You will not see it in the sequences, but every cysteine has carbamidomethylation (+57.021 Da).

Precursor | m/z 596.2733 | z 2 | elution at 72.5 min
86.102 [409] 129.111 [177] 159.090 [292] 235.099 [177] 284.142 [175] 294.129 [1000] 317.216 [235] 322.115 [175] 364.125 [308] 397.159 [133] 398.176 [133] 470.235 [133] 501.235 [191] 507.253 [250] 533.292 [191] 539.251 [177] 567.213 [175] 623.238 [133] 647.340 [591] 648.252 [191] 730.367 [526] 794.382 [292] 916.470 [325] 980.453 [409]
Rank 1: NPWM(+15.99)NESGIK
Chance of being right: 0.99
Modified residues: oxidation on M4 | Bonds covered: 6 of 9 | Protein's organism: Helicobacter pylori | Observed mass: 1190.532 Da
Fragment annotation: y6 = 647.340; y7-CH4SO = 730.367; y8 = 980.453; Imm-W = 159.090; y7 = 794.382; y9-CH4SO++ = 507.253; y3 = 317.216; y5 = 533.292; y9++ = 539.251; b3 = 398.176

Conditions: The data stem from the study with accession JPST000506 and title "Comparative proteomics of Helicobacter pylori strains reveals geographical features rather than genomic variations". Recorded for this sample: organism: Helicobacter pylori. The digest was prepared with trypsin.